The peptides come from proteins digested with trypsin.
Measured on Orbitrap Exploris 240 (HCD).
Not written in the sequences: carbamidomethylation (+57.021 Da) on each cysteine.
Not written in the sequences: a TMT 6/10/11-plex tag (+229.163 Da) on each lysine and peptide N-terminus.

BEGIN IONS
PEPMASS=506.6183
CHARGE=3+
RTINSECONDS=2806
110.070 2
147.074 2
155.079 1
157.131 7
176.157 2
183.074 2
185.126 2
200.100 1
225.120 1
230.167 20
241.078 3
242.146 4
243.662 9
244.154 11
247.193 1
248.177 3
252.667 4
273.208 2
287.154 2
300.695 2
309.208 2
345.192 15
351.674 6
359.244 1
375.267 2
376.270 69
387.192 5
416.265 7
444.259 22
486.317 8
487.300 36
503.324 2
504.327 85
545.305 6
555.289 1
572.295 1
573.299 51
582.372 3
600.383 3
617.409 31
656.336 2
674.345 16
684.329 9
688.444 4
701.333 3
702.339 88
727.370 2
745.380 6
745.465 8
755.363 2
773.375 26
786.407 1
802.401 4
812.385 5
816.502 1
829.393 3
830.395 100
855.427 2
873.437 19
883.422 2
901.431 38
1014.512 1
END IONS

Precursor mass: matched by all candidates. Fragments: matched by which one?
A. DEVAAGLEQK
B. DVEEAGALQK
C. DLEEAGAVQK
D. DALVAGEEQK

Option B, DVEEAGALQK. Matched b and y ions: 6 for A, 16 for B, 5 for C and 5 for D.

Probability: 0.99
Fragment assignments: 376.270 (y1), 504.327 (y2), 252.667 (y2++), 617.409 (y3), 309.208 (y3++), 688.444 (y4), 745.465 (y5), 816.502 (y6), 345.192 (b1), 444.259 (b2), 573.299 (b3), 702.339 (b4), 773.375 (b5), 830.395 (b6), 901.431 (b7), 1014.512 (b8), 359.244 (y1-NH3), 486.317 (y2-H2O), 487.300 (y2-NH3), 244.154 (y2-NH3++), 600.383 (y3-NH3), 300.695 (y3-NH3++), 555.289 (b3-H2O), 684.329 (b4-H2O), 755.363 (b5-H2O), 812.385 (b6-H2O), 883.422 (b7-H2O), 416.265 (a2), 545.305 (a3), 674.345 (a4), 745.380 (a5), 802.401 (a6), 873.437 (a7), 157.131 (int. AL-CO), 185.126 (int. AL), 200.100 (int. AGA), 242.146 (int. LQ), 230.167 (cleaved tag)